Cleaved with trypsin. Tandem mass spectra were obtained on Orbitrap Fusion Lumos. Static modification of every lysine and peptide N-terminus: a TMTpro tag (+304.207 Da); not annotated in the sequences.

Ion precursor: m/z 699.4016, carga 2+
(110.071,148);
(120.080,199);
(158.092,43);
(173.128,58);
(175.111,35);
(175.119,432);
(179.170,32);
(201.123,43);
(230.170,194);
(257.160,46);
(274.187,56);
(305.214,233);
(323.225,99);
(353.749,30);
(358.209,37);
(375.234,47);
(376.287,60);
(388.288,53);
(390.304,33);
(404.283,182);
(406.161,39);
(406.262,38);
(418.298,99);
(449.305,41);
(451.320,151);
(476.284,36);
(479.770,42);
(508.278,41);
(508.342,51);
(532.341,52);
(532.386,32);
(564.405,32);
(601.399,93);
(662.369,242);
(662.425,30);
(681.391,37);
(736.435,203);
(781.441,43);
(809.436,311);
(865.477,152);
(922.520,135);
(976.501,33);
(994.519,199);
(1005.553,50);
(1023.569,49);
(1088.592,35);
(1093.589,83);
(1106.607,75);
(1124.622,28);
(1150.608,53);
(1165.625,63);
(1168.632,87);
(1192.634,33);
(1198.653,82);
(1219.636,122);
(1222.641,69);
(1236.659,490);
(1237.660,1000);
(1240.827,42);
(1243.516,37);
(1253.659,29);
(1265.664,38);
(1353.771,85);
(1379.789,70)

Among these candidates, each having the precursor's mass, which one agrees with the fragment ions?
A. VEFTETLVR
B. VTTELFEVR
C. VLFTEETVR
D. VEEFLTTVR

Option D: VEEFLTTVR.

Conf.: very strong
Peak annotations:
m/z 120.080: Imm-F
m/z 158.092: y1-NH3
m/z 175.119: y1
m/z 257.160: y2-NH3
m/z 274.187: y2
m/z 305.214: intact tag
m/z 358.209: y3-NH3
m/z 375.234: y3
m/z 376.287: a1
m/z 404.283: b1
m/z 406.161: int EEF
m/z 476.284: y4
m/z 662.369: b3
m/z 736.435: y6
m/z 781.441: a4
m/z 809.436: b4
m/z 865.477: y7
m/z 922.520: b5
m/z 976.501: y8-H2O
m/z 994.519: y8
m/z 1005.553: b6-H2O
m/z 1023.569: b6
m/z 1106.607: b7-H2O
m/z 1124.622: b7